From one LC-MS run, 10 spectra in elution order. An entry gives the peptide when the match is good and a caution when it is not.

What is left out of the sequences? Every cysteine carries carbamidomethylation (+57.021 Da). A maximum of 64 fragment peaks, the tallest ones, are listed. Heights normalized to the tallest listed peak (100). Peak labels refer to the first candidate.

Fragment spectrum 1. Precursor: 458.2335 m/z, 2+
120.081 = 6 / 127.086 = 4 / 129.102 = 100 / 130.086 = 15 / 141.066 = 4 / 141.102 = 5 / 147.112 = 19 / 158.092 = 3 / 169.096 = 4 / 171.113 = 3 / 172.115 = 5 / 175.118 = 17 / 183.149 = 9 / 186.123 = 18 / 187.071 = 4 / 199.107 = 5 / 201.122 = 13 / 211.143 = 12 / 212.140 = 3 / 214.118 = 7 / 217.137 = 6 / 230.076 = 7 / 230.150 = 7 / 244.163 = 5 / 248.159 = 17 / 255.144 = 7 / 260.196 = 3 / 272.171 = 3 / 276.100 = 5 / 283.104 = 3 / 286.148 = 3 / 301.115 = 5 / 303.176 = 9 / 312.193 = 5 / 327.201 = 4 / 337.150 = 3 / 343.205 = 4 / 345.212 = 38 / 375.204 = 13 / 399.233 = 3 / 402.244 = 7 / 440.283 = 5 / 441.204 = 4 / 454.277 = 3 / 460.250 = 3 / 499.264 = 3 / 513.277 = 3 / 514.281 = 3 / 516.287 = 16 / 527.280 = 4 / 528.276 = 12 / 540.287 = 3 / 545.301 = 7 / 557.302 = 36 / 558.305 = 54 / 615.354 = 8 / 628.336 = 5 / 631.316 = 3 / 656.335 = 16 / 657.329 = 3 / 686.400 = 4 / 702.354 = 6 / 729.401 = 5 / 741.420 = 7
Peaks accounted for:
mz,ion
175.12,y1
303.18,y3
402.24,y4
516.29,y5
615.35,y6
729.40,y7
187.07,b2
301.12,b3
158.09,y1-NH3
286.15,y3-NH3
499.26,y5-NH3
283.10,b3-H2O
Call: AN(deam)NVNVGAR [90%]
Monoisotopic mass: 914.4570 Da | Error: -5.0 ppm | Explained intensity: 13% | Backbone bonds with an ion: 6 of 8

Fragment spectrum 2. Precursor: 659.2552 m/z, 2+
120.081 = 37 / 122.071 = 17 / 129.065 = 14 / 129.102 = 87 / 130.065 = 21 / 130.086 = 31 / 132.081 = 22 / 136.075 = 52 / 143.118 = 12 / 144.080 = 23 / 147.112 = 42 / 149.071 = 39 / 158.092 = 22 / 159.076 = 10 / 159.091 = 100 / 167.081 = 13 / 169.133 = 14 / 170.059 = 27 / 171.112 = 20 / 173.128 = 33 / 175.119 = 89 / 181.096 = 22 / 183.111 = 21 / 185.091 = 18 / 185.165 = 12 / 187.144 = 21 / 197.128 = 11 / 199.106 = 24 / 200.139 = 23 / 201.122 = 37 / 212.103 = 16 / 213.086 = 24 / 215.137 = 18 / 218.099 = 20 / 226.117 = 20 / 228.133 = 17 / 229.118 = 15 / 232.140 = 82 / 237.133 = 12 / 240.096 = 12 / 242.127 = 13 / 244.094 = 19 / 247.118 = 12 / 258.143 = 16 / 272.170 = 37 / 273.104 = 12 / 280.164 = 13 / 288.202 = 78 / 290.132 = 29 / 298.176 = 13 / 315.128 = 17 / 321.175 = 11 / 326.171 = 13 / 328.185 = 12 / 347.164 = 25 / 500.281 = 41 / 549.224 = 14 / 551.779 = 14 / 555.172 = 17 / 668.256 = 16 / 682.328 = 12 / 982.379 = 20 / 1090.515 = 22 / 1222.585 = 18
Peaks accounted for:
mz,ion
175.12,y1
232.14,y2
347.16,y3
549.22,y5
158.09,y1-NH3
982.38,y10-H2O
290.13,a2
159.09,immonium W
Call: WMGGAELSDDGR, carrying an aluminium ion in place of three protons (+23.958 Da) at an undetermined site [35%]; something unlisted [65%]

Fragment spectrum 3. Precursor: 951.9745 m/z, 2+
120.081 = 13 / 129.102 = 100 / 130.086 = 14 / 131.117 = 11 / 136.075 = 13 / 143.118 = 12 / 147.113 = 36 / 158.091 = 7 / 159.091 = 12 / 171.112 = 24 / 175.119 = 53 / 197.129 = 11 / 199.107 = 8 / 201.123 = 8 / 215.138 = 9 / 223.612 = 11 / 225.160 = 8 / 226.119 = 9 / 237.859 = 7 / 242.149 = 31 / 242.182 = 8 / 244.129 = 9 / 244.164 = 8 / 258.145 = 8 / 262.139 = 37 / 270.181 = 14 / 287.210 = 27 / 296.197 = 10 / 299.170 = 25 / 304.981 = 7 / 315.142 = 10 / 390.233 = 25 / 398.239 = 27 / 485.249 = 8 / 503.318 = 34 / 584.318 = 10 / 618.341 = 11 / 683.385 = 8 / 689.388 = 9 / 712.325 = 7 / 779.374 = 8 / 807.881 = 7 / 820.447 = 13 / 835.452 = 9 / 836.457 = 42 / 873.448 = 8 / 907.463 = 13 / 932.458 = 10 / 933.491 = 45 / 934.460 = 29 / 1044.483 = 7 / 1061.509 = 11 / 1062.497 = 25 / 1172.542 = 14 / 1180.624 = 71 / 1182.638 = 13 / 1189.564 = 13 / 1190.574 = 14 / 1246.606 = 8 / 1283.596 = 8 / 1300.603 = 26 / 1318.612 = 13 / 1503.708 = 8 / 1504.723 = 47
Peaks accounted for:
mz,ion
147.11,y1
262.14,y2
390.23,y3
503.32,y4
618.34,y5
689.39,y6
932.46,y8
1061.51,y9
1189.56,y10
1503.71,y12
270.18,b3
398.24,b4
584.32,b5
1283.60,b11
130.09,y1-NH3
244.13,y2-H2O
1044.48,y9-NH3
1172.54,y10-NH3
1300.60,y11-NH3
129.10,a2
242.18,a3
299.17,internal-GLQ
485.25,internal-GLQW
159.09,immonium W
1190.57,y10 13C
1504.72,y12 13C
Call: VGLQWQQENEADLKDK via the M+2 peak [99%]
Monoisotopic mass: 1899.9327 Da | Explained intensity: 46% | Backbone bonds with an ion: 12 of 15

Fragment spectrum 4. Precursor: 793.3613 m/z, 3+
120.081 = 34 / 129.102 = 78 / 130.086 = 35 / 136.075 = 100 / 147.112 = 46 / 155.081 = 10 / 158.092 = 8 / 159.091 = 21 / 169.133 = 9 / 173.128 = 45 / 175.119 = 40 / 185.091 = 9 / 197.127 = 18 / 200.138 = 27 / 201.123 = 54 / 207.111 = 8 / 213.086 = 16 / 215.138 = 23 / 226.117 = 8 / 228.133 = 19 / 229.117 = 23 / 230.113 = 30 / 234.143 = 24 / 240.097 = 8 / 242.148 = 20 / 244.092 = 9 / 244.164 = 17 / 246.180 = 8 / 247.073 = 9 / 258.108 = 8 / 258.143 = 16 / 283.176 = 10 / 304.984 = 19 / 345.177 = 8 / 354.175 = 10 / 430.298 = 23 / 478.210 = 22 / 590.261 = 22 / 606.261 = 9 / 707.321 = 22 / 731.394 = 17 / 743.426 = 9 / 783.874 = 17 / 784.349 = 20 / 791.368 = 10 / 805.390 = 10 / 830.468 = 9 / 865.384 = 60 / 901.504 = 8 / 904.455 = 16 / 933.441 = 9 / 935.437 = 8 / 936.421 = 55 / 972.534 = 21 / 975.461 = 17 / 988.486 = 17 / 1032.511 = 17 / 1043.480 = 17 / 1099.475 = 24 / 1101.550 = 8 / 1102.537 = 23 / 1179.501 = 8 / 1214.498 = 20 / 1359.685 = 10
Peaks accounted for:
mz,ion
147.11,y1
234.14,y2
478.21,y4
606.26,y5
707.32,y6
865.38,y8
936.42,y9
1099.48,y10
1214.50,y11
197.13,b2
791.37,b7
904.46,b8
1032.51,b9
129.10,y1-H2O
130.09,y1-NH3
345.18,y3-H2O
169.13,a2
230.11,internal-AAS
283.18,internal-PGK
136.08,immonium Y
Call: VPGKYDMLQMDYAASTQDESK via the M+1 peak [99%]
Monoisotopic mass: 2376.0614 Da | Explained intensity: 45% | Backbone bonds with an ion: 13 of 20

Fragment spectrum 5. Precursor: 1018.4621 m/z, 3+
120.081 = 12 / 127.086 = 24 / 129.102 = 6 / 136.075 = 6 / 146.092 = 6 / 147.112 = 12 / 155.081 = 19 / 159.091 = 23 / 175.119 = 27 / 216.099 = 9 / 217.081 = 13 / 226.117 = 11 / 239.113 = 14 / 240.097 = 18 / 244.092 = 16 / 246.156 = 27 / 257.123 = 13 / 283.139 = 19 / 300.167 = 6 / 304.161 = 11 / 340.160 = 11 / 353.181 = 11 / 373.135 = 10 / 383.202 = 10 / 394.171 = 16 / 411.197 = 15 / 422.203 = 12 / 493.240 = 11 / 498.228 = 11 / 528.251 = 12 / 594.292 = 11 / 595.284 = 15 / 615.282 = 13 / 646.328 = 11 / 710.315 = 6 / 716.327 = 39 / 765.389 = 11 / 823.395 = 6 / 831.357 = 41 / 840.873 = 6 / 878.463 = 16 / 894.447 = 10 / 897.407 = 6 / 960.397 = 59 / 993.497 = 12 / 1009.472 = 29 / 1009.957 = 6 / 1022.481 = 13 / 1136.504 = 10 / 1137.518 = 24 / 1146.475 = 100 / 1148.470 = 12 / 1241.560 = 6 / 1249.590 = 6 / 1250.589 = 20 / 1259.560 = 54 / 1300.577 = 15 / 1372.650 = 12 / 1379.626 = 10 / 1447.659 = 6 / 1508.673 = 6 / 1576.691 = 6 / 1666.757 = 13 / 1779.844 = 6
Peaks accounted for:
mz,ion
175.12,y1
304.16,y2
528.25,y4
615.28,y5
716.33,y6
831.36,y7
960.40,y8
1146.48,y9
1259.56,y10
1372.65,y11
155.08,b2
283.14,b3
340.16,b4
411.20,b5
498.23,b6
765.39,b9
878.46,b10
993.50,b11
1241.56,y10-H2O
394.17,b5-NH3
127.09,a2
383.20,a5
216.10,internal-GAS
217.08,internal-DT
226.12,internal-PQ
244.09,internal-NE
257.12,internal-QGA
300.17,internal-LW
373.14,internal-NEE
159.09,immonium W
Call: GPQGASGPLLDSNEENNLLWEDTSSHER via the M+1 peak [99%]
Monoisotopic mass: 3051.3806 Da | Explained intensity: 62% | Backbone bonds with an ion: 18 of 27

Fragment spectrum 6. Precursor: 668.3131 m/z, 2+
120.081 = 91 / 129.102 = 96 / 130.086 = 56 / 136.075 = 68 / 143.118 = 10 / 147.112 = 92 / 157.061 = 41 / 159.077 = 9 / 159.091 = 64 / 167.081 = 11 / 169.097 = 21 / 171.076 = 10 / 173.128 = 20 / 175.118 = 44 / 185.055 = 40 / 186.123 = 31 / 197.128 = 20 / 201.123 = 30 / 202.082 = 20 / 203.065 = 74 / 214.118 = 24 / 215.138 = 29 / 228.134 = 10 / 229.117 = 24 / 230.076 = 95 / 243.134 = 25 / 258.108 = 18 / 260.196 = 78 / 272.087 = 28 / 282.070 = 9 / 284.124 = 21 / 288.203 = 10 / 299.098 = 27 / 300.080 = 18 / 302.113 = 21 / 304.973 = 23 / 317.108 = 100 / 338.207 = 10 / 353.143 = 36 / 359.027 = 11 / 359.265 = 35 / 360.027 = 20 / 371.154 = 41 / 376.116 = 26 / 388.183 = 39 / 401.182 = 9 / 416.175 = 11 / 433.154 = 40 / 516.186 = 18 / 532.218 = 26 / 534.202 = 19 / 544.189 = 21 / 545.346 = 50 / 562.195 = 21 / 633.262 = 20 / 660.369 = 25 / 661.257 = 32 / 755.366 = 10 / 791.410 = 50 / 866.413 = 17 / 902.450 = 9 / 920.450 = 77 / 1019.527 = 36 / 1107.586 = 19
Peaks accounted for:
mz,ion
147.11,y1
260.20,y2
359.27,y3
545.35,y4
660.37,y5
791.41,y6
920.45,y7
1019.53,y8
203.07,b2
317.11,b3
416.18,b4
129.10,y1-H2O
130.09,y1-NH3
902.45,y7-H2O
185.06,b2-H2O
299.10,b3-H2O
300.08,b3-NH3
388.18,a4
376.12,internal-EMD
401.18,internal-DWV
433.15,internal-MDW
532.22,internal-MDWV
562.20,internal-EMDW
159.09,immonium W
Call: SN(deam)NVEMDWVLK [70%]; SNN(deam)VEMDWVLK [30%]
The peaks do not settle the modification site.

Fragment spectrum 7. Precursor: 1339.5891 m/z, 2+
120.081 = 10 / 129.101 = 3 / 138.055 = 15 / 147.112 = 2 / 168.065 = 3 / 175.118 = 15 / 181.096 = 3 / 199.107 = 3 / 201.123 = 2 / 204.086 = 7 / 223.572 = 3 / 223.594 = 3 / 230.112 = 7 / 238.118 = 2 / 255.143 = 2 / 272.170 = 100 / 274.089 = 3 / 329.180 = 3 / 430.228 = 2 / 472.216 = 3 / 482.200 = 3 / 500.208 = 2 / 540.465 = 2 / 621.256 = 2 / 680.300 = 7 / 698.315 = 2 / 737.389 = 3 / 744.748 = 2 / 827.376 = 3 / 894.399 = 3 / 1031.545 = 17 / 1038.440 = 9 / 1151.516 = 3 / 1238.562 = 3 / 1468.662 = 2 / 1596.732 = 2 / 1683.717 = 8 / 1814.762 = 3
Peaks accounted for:
mz,ion
175.12,y1
272.17,y2
894.40,y7
1038.44,y9
1151.52,y10
1238.56,y11
1468.66,y13
1596.73,y14
1683.72,y15
1814.76,y16
255.14,y2-NH3
500.21,b5-H2O
698.32,b7-H2O
199.11,a2
201.12,internal-SL
120.08,immonium F
Call: EPFSGPTFMSQETSLGSSQYEDPR via the M+1 peak [90%]
Monoisotopic mass: 2676.1650 Da | Explained intensity: 64% | Backbone bonds with an ion: 10 of 23

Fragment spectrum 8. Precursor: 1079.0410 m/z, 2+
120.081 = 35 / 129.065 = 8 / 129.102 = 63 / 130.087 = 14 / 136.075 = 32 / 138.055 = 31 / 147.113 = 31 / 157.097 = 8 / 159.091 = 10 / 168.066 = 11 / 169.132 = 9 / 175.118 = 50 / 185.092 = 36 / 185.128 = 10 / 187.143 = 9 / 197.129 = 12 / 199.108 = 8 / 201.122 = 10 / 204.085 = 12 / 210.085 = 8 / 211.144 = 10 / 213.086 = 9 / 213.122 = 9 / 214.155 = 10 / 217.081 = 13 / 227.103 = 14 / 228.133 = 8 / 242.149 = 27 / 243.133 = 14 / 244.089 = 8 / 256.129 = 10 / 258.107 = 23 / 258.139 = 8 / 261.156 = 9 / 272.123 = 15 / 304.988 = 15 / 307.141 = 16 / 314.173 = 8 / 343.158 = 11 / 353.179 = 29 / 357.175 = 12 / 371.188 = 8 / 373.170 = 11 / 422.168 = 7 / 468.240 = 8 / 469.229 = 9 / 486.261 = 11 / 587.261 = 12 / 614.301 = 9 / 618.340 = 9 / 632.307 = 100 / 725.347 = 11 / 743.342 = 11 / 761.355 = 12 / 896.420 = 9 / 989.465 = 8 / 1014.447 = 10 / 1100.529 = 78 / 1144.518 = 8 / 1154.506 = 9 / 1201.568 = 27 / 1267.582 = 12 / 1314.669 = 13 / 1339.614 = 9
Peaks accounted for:
mz,ion
147.11,y1
307.14,y2
422.17,y3
632.31,y5
761.36,y6
1100.53,y9
1201.57,y10
1314.67,y11
157.10,b2
373.17,b4
486.26,b5
743.34,b7
130.09,y1-NH3
614.30,y5-H2O
468.24,b5-H2O
725.35,b7-H2O
129.10,a2
357.18,internal-DLQ
469.23,internal-PEIE
Call: GVTDLQEVITPEIEPLDCK via the M+1 peak [99%]
Monoisotopic mass: 2155.0719 Da | Explained intensity: 42% | Backbone bonds with an ion: 12 of 18

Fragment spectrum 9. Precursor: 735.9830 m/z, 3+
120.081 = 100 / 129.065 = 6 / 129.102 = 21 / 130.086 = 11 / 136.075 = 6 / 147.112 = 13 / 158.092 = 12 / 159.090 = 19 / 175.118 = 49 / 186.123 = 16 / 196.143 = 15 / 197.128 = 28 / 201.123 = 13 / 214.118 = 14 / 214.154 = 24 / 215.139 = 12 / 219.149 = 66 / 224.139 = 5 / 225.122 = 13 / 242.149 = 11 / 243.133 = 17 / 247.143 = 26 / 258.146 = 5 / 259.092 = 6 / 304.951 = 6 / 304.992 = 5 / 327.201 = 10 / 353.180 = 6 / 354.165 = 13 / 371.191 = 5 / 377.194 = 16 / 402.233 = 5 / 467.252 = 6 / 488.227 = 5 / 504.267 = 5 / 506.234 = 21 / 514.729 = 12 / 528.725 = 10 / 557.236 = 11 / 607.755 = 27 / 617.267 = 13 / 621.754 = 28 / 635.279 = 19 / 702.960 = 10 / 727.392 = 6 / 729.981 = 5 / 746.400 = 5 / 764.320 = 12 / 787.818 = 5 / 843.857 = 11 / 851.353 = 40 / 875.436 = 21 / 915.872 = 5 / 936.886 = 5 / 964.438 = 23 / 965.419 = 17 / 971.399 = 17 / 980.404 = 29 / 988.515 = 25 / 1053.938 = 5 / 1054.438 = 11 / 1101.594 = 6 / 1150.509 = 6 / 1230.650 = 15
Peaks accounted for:
mz,ion
175.12,y1
377.19,y3
506.23,y4
635.28,y5
764.32,y6
851.35,y7
964.44,y8
1150.51,y10
936.89,y15++
980.40,y16++
1053.94,y17++
702.96,y17+++
247.14,b2
158.09,y1-NH3
488.23,y4-H2O
617.27,y5-H2O
971.40,y16-H2O++
219.15,a2
729.98,precursor-H2O+++
201.12,internal-LS
214.15,internal-LQ-CO
215.14,internal-EL-CO
225.12,internal-EL-H2O
242.15,internal-LQ
243.13,internal-EL
259.09,internal-EE
120.08,immonium F
159.09,immonium W
1054.44,y17++ 13C
Call: VFSWLQQEGELSEEEMAR with a calcium ion in place of two protons (+37.947 Da) (unlocalised) [90%]

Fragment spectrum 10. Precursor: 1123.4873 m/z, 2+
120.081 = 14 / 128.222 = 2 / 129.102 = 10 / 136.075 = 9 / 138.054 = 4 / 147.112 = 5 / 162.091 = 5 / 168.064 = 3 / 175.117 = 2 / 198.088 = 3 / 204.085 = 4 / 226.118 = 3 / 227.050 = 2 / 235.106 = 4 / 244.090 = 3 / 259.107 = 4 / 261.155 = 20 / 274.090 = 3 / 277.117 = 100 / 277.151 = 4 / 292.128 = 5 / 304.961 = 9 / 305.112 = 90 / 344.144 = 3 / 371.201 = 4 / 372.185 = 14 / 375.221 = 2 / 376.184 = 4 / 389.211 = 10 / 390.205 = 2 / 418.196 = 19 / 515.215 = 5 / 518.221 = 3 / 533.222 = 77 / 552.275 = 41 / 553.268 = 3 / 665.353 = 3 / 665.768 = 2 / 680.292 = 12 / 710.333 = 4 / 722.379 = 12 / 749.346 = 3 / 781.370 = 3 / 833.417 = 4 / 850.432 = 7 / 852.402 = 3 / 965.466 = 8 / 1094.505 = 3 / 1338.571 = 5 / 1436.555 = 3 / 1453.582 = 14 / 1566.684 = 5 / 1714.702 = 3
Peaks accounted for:
mz,ion
147.11,y1
261.16,y2
389.21,y3
552.28,y4
665.35,y5
722.38,y6
850.43,y7
965.47,y8
1094.51,y9
1338.57,y11
1566.68,y13
305.11,b2
418.20,b3
533.22,b4
680.29,b5
129.10,y1-H2O
371.20,y3-H2O
372.19,y3-NH3
833.42,y7-NH3
515.22,b4-H2O
277.12,a2
390.21,a3
244.09,internal-DQ
277.15,internal-YL
292.13,internal-YQ
344.14,internal-LDD
376.18,internal-LDF
120.08,immonium F
136.08,immonium Y
Call: (+26)-DYLDFLDDEEDQGIYQNK [85%]; something unlisted [15%]
Monoisotopic mass: 2244.9699 Da | Error: -4.4 ppm | Explained intensity: 85% | Backbone bonds with an ion: 14 of 17

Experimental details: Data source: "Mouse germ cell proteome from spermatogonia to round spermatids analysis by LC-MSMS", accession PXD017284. The sample comes from Mus musculus. Conditions of this sample: material: male germ cells; fraction: fraction 1. Protease for the digest: trypsin. Data were collected with HCD fragmentation on Q Exactive HF.